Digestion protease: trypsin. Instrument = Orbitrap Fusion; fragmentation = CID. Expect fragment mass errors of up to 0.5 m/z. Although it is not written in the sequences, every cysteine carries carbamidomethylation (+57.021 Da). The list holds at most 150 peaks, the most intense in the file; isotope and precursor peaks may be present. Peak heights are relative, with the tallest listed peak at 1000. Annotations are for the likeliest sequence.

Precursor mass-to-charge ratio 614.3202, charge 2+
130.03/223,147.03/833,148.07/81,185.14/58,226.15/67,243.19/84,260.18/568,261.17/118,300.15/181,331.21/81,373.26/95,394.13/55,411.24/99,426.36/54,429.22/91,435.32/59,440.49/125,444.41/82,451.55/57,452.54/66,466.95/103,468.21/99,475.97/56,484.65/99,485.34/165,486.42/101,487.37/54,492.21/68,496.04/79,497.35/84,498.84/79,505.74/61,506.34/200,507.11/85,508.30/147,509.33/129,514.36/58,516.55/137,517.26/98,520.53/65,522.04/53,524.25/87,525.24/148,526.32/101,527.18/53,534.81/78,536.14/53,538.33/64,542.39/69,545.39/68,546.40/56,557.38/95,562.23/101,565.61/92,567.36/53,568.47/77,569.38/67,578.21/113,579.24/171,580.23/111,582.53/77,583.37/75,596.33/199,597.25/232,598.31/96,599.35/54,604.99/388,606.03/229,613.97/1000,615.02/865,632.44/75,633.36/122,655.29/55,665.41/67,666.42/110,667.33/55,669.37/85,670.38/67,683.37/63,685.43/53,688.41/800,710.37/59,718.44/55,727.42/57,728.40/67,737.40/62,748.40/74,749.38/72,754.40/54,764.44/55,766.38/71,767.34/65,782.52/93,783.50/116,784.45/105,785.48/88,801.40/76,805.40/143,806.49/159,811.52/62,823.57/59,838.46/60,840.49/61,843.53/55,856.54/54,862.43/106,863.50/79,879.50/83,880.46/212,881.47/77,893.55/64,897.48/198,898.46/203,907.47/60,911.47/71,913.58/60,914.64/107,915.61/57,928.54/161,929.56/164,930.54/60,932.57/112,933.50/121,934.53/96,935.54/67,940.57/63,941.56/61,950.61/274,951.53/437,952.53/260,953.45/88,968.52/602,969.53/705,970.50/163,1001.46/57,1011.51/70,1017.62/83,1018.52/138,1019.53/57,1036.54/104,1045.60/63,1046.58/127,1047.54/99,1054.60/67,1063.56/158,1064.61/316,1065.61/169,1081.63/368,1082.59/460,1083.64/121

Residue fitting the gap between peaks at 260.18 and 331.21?
A gap of 71.03 fits alanine (A), residue mass 71.04.

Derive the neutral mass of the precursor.
M = (m/z − 1.00728) × 2 = 1226.626 Da.

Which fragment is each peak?
y1: 147.03
y2-NH3: 243.19
y2: 260.18
b4: 300.15
y3: 331.21
y4-H2O: 426.36
y4: 444.41
b6: 525.24
y5: 545.39
b7-NH3: 579.24
b7: 596.33
prec-H2O++: 604.99
y6: 632.44
b8: 683.37
y7-H2O: 685.43
b9-H2O: 766.38
b10-H2O: 879.50
b10-NH3: 880.46
b10-NH3 M+1: 881.47
b10: 897.48
y9-NH3: 911.47
y9: 928.54
b11-NH3: 951.53
b11-NH3 M+1: 952.53
b11: 968.52
b12-H2O: 1063.56
b12-NH3: 1064.61
b12-NH3 M+1: 1065.61
b12: 1081.63
y11-NH3: 1082.59
y11-NH3 M+1: 1083.64

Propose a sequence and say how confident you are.
GAGNPQASTLALQ - high

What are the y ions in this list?
y1, y2, y3, y4, y5, y6 and y9.